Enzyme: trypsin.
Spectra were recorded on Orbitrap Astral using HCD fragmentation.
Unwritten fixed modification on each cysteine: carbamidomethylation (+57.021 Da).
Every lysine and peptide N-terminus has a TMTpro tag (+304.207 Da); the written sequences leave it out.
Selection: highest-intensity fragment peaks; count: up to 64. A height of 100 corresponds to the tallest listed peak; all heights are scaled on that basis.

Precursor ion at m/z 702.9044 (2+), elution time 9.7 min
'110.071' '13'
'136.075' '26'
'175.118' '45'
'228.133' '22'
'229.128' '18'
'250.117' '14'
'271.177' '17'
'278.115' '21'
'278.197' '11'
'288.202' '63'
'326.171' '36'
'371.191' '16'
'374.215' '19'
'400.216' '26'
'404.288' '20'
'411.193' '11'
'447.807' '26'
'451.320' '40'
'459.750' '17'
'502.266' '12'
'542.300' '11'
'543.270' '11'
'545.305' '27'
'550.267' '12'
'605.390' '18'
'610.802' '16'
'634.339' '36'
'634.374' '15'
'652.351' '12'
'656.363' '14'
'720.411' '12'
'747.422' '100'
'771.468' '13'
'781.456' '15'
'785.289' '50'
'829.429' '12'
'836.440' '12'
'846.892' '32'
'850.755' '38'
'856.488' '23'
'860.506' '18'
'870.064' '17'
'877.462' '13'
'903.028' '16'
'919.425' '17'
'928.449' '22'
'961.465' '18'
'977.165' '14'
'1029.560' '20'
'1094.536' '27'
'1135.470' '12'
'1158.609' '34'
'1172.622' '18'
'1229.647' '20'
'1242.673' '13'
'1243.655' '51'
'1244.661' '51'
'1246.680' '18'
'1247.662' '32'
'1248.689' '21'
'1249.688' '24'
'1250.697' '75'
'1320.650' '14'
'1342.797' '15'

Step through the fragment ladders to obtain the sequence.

Precursor at m/z 702.9044 and 2+, hence neutral mass 1403.794 Da.

y series from the C-terminal end, starting value H2O + H+ (19.018):
y1 175.118: +156.100 = R
y2 288.202: +113.084 = L/I
y4 545.305: +257.103 = a gap consistent with A + W, or C(+57.02) + P, or E + Q
y6 771.468: +226.163 = a gap consistent with L/I + L/I
y8 1029.560: +258.092 = a gap consistent with E + E
Delta mass, final y ion to intact peptide (MH+): 375.24 = A with the terminal +304.21

For the b series, read from the N-terminus and start from a proton (1.007):
b? 634.339: +633.332 = an unresolved gap
b? 747.422: +113.083 = L/I
b? 860.506: +113.084 = L/I

From these steps alone: A[gap 258.092]LL[gap 257.103]LR. Any L could be I.

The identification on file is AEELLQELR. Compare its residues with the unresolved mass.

The gap of 258.092 is EE, calculated 258.085.
The gap of 257.103 is QE, calculated 257.101.
The peptide's calculated mass is 1403.794 Da.

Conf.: almost certain
Peak identities:
ion	m/z
y(1)	175.118
y(2)-NH3	271.177
y(2)	288.202
internal LQE	371.191
y(3)-NH3	400.216
y(4)	545.305
b(3)	634.339
b(4)	747.422
y(6)	771.468
b(5)	860.506
y(8)	1029.560